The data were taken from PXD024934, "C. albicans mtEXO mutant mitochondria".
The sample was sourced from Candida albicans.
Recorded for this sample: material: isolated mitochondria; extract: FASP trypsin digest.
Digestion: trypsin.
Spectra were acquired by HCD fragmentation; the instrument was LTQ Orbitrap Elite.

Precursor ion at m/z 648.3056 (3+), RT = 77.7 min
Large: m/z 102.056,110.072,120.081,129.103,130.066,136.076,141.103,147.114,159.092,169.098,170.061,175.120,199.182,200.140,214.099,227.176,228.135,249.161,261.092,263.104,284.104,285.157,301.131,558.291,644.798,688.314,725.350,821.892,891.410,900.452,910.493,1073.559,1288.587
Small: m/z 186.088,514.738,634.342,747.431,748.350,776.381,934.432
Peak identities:
| m/z | ion |
|---|---|
| 175.120 | y1+ +R |
| 776.381 | y6+ |
| 891.410 | y7+ +D |
| 514.738 | y8++ +H |
| 1288.587 | y10+ +PY |
| 644.798 | y10++ |
| 688.314 | y11++ +S |
| 821.892 | y14++ +PAV |
| 301.131 | b2+ +WN |
| 284.104 | b2-NH3+ |
| 102.056 | Imm-E |
| 110.072 | Imm-H |
| 136.076 | Imm-Y |
| 159.092 | Imm-W |
Suggested sequence: WNPAVSPYHDLTEEER - 90%
Modifications: none; Precursor mass error: +4.8 ppm; Bond coverage: 7 of 15; From protein: Phosphatidyl synthase (SRG1, A0A1D8PNE5); Measured neutral mass: 1941.895 Da; Order not shown by the fragments: W1-N2, P3-V5, P7-Y8, L11-E15